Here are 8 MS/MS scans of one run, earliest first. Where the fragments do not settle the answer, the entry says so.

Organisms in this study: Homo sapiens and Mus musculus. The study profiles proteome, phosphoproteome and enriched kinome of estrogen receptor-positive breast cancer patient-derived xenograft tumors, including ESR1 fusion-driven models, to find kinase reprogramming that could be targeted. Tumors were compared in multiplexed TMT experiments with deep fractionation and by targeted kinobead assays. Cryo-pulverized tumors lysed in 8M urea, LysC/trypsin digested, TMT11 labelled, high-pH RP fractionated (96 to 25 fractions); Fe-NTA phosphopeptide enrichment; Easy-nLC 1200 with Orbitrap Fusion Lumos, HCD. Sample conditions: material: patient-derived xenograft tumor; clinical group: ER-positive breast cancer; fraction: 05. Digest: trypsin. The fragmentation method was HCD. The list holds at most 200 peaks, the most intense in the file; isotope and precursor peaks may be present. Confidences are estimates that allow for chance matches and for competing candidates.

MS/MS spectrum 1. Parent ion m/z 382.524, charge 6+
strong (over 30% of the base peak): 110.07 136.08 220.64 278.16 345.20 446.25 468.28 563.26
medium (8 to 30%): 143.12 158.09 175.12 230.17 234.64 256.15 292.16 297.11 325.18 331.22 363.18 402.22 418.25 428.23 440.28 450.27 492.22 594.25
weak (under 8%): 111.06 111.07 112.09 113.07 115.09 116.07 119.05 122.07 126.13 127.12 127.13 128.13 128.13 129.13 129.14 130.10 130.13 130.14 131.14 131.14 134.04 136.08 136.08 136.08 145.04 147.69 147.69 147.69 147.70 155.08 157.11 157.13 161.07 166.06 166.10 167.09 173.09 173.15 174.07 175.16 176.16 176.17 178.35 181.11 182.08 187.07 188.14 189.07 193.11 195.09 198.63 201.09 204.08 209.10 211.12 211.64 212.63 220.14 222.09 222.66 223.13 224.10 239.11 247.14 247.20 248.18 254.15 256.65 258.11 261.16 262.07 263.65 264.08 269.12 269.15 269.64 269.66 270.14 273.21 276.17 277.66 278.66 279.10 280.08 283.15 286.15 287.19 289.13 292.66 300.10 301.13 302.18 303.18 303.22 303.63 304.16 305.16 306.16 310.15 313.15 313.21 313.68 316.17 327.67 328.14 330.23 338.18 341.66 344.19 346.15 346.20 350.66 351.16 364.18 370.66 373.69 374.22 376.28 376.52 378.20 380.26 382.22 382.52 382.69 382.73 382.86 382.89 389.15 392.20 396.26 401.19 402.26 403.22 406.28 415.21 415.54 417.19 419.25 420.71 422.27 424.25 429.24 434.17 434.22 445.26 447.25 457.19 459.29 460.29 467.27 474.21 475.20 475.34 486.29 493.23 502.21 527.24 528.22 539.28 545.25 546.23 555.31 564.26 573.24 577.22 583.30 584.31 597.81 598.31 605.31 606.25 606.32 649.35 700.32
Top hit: not identified

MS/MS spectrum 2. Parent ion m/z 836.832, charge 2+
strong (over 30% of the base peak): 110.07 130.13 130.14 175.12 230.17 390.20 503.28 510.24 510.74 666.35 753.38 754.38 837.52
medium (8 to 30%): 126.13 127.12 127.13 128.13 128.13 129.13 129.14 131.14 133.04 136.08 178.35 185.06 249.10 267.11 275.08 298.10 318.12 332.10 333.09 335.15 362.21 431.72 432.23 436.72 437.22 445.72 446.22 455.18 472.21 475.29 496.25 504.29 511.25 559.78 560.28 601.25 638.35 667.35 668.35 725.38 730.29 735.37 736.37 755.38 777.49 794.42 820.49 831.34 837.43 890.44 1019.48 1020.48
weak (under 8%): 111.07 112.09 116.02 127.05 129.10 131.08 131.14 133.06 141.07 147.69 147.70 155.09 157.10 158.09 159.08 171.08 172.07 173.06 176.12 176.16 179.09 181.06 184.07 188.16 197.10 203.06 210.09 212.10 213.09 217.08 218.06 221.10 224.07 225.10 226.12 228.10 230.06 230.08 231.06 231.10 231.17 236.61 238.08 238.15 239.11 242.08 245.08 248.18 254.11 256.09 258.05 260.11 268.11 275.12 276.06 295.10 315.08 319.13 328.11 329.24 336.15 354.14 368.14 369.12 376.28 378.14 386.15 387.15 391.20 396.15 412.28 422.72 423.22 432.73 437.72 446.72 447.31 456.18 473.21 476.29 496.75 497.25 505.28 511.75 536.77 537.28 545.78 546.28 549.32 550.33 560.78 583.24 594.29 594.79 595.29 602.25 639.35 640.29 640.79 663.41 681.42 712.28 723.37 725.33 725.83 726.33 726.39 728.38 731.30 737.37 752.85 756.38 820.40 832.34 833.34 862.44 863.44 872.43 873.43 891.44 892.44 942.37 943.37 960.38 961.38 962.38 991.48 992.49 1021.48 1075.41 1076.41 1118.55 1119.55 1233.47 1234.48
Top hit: unidentified

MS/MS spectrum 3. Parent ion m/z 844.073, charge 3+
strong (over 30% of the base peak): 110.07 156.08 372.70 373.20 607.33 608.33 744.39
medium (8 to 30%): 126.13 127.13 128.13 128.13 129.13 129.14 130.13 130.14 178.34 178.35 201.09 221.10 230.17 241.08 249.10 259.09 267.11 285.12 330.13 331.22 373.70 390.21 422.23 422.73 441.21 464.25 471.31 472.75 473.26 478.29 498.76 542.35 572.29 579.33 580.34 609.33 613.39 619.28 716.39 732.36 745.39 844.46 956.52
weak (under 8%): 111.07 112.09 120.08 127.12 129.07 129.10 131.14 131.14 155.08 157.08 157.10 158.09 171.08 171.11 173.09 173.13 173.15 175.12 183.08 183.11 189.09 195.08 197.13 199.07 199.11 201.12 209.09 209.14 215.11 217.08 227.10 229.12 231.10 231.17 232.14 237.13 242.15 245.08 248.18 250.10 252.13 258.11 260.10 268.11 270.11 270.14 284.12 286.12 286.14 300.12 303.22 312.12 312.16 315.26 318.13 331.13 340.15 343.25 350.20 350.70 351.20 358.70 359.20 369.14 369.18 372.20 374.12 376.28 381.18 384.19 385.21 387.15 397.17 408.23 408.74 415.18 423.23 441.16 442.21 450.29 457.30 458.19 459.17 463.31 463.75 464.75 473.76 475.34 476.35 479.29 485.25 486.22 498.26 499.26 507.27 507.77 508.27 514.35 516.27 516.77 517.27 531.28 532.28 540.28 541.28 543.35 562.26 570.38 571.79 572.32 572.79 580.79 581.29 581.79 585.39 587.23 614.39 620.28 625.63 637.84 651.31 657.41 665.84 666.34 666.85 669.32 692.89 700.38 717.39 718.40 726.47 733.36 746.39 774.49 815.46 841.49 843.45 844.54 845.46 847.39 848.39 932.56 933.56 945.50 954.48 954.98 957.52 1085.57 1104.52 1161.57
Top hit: no peptide assigned

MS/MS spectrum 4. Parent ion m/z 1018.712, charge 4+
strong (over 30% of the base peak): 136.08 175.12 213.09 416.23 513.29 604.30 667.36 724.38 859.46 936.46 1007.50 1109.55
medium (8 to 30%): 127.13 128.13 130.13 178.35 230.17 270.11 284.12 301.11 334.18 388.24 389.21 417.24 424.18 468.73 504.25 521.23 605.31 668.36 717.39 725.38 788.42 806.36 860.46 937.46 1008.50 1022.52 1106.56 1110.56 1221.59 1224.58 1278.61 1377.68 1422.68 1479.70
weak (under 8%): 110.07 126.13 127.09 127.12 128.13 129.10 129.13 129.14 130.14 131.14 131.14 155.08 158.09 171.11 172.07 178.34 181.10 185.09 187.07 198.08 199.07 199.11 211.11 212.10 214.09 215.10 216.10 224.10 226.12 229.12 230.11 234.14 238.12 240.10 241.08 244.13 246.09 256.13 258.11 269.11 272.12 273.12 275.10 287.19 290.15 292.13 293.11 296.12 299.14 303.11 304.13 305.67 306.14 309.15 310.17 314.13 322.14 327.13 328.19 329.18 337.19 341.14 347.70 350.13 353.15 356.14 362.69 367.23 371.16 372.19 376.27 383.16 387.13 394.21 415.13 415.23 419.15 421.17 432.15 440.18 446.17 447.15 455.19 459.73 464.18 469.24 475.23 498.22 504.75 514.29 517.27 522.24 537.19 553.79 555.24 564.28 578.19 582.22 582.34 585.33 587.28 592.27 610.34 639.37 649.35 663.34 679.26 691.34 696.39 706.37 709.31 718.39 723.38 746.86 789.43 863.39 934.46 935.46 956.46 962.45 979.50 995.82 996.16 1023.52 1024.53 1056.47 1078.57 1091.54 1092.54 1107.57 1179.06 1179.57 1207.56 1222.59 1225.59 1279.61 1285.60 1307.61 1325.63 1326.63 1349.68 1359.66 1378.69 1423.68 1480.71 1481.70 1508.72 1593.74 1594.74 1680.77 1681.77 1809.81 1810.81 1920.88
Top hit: no peptide assigned

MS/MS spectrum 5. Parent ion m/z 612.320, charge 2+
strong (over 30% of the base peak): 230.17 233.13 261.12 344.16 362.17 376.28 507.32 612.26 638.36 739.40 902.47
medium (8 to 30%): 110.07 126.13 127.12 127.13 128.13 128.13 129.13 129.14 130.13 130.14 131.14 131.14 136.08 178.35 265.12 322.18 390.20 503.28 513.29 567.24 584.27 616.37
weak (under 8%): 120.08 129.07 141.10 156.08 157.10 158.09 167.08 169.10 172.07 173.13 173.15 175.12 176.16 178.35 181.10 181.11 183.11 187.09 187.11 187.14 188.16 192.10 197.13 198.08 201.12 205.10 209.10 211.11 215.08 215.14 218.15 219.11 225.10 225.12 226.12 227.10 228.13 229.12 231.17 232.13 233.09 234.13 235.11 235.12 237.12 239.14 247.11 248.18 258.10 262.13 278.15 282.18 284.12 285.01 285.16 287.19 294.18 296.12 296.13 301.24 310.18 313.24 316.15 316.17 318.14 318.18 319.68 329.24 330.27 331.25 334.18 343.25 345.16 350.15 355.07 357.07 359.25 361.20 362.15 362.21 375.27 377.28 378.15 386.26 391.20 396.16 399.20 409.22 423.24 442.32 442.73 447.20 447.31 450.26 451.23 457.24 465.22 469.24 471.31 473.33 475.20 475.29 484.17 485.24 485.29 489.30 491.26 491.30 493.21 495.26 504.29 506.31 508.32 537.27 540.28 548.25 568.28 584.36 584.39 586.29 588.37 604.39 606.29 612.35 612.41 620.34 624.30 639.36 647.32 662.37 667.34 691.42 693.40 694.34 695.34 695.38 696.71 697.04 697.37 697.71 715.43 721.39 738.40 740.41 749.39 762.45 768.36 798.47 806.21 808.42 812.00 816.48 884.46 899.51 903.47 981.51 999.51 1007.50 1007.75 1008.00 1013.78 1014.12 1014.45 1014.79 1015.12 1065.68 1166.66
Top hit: unknown

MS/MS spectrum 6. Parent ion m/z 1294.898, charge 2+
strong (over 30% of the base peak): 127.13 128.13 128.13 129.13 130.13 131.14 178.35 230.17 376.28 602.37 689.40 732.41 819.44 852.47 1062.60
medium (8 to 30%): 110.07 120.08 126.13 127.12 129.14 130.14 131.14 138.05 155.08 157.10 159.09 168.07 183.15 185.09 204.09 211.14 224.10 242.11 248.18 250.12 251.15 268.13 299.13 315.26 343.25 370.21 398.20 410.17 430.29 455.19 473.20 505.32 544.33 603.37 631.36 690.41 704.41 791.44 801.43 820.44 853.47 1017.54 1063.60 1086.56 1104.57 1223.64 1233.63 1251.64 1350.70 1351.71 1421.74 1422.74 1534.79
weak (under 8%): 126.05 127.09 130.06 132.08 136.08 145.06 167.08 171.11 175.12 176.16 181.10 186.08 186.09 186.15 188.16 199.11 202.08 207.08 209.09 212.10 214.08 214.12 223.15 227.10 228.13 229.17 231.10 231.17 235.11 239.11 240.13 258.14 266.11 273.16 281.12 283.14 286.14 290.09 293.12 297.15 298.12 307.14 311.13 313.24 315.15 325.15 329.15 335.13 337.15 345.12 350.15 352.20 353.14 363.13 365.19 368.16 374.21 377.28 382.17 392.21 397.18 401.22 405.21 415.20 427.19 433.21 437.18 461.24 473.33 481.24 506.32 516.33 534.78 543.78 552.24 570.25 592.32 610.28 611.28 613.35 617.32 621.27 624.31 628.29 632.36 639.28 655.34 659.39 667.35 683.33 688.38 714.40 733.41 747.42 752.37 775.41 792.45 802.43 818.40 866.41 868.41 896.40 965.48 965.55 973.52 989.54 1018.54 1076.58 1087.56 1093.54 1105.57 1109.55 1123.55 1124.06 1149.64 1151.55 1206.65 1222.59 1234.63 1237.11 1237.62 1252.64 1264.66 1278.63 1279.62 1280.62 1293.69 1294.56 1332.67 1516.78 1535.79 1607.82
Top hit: none found

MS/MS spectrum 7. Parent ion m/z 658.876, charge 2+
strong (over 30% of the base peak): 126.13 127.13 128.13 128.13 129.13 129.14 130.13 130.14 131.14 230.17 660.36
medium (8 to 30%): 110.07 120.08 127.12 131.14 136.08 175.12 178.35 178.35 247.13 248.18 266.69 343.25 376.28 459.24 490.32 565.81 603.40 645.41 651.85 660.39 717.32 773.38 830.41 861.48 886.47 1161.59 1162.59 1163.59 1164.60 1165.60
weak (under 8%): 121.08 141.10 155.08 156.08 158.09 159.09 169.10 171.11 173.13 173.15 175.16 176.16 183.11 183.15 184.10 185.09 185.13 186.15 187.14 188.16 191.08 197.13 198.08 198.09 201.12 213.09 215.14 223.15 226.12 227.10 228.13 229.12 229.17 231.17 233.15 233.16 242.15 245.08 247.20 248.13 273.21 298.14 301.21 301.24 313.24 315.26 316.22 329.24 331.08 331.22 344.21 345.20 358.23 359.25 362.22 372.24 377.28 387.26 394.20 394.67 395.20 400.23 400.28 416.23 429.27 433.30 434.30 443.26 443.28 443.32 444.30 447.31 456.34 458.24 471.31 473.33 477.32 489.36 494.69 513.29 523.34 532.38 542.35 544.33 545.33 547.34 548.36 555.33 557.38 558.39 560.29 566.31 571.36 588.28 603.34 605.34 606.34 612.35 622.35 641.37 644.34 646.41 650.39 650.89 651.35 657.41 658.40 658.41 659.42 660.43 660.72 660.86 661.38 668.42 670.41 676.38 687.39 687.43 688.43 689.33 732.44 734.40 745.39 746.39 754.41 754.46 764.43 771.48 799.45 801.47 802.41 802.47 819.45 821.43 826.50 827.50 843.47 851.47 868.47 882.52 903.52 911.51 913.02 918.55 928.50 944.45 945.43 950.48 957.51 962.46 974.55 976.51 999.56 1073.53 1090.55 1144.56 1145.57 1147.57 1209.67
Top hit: not identified

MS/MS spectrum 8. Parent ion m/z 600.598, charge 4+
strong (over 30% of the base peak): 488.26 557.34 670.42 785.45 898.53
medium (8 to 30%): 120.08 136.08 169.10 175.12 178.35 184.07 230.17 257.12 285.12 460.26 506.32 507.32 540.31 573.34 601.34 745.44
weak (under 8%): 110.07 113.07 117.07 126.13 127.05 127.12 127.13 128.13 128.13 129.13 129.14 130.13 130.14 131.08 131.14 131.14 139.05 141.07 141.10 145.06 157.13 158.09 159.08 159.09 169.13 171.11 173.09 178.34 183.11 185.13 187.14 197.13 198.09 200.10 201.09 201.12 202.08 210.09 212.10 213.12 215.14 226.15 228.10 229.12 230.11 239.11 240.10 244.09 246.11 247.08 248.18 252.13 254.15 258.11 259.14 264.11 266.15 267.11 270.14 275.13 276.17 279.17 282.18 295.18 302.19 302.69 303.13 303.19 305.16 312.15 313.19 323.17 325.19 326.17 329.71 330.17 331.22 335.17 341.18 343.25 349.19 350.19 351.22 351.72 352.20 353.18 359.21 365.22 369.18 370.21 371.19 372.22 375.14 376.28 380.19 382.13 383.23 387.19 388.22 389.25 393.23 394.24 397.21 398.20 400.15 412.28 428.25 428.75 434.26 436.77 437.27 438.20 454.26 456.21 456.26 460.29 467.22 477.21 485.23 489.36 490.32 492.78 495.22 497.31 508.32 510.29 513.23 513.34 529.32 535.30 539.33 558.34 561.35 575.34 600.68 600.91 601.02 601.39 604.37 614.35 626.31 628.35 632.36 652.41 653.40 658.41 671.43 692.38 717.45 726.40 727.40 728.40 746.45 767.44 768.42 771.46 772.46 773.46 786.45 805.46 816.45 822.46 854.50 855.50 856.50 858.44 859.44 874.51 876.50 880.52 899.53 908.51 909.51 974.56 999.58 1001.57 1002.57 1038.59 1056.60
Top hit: unknown